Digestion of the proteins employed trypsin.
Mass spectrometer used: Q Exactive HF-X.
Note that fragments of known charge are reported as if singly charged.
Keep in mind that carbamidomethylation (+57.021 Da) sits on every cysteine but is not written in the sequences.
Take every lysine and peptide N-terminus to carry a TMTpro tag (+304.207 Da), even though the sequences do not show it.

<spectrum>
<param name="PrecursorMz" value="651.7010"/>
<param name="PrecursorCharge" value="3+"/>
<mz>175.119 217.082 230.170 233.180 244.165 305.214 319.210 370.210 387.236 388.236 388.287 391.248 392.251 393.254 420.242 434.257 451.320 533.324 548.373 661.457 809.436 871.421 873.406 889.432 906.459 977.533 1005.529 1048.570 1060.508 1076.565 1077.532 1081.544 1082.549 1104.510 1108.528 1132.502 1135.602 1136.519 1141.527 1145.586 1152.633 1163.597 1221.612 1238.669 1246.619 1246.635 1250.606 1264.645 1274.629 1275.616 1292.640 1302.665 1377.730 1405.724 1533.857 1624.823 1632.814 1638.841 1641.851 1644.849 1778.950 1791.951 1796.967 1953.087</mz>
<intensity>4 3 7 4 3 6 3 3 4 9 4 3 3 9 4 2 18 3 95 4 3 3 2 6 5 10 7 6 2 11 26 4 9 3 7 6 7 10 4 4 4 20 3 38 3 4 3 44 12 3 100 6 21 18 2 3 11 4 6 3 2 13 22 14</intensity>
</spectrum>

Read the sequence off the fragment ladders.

At charge 3+, a precursor m/z of 651.7010 gives a neutral mass of 1952.081 Da.

Starting from water plus a proton (19.018), the y series reads from the C-terminus:
y1 451.320: +432.302 = K(+304.21)
y2 548.373: +97.053 = P
y3 661.457: +113.084 = L/I
y(n) 1533.857: +872.400 = residues left unassigned
From the end of the y ladder to the whole peptide (MH+): 419.23 = D with the terminal +304.21

b series, read from the N-terminus, beginning at a proton (1.007):
b1 420.242: +419.235 = D with the terminal +304.21
b(n) 906.459: +486.217 = residues left unassigned
b(n) 1005.529: +99.070 = V
b(n) 1076.565: +71.036 = A
b(n) 1163.597: +87.032 = S
b(n) 1292.640: +129.043 = E
b(n) 1405.724: +113.084 = L/I
Step from the last b ion to MH+ less water: 529.35 = a gap, perhaps K(+304.21) + P

These steps get as far as D(486.217 Da)VASELPK, leaving the gaps open. L = Leu or Ile.

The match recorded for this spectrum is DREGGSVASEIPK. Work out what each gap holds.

REGGS weighs 486.219, for the gap of 486.217.
Calculated mass 1952.082 Da; observed 1952.081 Da.

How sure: 99%
Peak annotations: 217.082 [int(SE)], 305.214 [intact tag], 387.236 [y4-NH3++], 420.242 [b1+], 451.320 [y1+], 548.373 [y2+], 661.457 [y3+], 889.432 [b6-NH3+], 906.459 [b6+], 977.533 [a7+], 1005.529 [b7+], 1048.570 [a8+], 1076.565 [b8+], 1135.602 [a9+], 1145.586 [b9-H2O+], 1163.597 [b9+], 1264.645 [a10+], 1274.629 [b10-H2O+], 1275.616 [b10-NH3+], 1292.640 [b10+], 1377.730 [a11+], 1405.724 [b11+], 1533.857 [y12+], 1953.087 [precursor+]